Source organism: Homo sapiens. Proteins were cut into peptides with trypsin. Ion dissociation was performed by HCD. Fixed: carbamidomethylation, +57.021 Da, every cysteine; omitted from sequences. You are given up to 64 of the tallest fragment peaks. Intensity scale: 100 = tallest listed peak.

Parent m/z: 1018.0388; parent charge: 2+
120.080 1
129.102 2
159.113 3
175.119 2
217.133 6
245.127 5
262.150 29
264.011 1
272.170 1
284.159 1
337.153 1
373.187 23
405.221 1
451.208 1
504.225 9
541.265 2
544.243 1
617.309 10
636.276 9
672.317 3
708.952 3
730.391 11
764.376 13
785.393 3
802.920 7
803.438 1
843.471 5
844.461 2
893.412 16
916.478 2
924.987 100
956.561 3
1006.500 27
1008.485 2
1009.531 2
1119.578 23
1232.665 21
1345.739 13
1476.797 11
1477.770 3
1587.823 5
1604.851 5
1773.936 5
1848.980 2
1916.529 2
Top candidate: SVPFQMLLLLEKMQDSR 0.99
Modified residues: none
Formula: C90H151N23O26S2
Theoretical neutral mass: 2034.0642 Da
Share of listed intensity explained: 90%
Cleavages seen: 13 of 16
Protein match: Ubl carboxyl-terminal hydrolase 18 (USP18, Q9UMW8)
Species: Homo sapiens
Stretches of unproven order: S1-V2, M13-D15
Interpreted peaks: immonium F = 120.080 | a2 = 159.113 | y1 = 175.119 | y2-NH3 = 245.127 | y2 = 262.150 | b3 = 284.159 | PFQ internal = 373.187 | PFQM internal = 504.225 | PFQML internal = 617.309 | y5 = 636.276 | b6-H2O = 672.317 | y12-NH3^2+ = 730.391 | y6 = 764.376 | b7-H2O = 785.393 | y13^2+ = 802.920 | y7 = 893.412 | b8 = 916.478 | y15^2+ = 924.987 | y8 = 1006.500 | precursor-NH3^2+ = 1009.531 | y9 = 1119.578 | y10 = 1232.665 | y11 = 1345.739 | y12 = 1476.797 | y13-NH3 = 1587.823 | y13 = 1604.851 | b15 = 1773.936 | y15 = 1848.980